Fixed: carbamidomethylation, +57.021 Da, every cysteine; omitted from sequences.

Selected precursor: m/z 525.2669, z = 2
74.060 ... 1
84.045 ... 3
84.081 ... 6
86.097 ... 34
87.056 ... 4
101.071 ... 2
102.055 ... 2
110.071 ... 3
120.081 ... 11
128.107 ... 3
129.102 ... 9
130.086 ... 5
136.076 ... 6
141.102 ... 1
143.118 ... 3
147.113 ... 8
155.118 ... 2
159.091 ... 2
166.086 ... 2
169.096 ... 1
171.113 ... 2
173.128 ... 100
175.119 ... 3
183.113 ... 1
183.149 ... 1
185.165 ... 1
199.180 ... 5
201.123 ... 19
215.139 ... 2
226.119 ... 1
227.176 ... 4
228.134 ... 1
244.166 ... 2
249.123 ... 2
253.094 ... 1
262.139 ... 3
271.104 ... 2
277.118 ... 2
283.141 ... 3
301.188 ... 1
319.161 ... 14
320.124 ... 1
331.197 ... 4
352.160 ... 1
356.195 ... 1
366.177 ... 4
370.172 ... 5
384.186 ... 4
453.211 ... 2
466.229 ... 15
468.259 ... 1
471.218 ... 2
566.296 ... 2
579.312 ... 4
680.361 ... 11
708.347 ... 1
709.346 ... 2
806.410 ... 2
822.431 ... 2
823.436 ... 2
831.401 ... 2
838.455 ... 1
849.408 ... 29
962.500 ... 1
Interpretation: SIFRMNGD[-18.0106]K
Chance of being right: 0.85
Also possible: another sequence or form 0.15
PTMs: dehydration on D8 | Molecular formula: C45H72N14O13S | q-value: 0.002 | Protein: Dolichyl-diphosphooligosaccharide--protein glycosyltransferase subunit TUSC3 (TUSC3, Q13454) | Position in protein: 64-72 | Species: Homo sapiens | Precursor neutral mass: 1048.519 Da | Stretches of unproven order: F3-G7
What each peak is:
147.11 y1
849.41 y7
962.50 y8
201.12 b2
806.41 b7
129.10 y1-H2O
130.09 y1-NH3
226.12 y2-H2O
283.14 y3-H2O
831.40 y7-H2O
183.11 b2-H2O
173.13 a2
84.08 imm. K-NH3
86.10 imm. L/I
87.06 imm. N
120.08 imm. F

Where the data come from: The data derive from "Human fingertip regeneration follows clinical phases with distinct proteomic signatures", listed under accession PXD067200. Source organism: Homo sapiens. Experimental condition: material: wound fluid; clinical group: fingertip amputation wound; treatment: silicone finger cap. The peptides result from digestion with trypsin. Instrument = Q Exactive HF.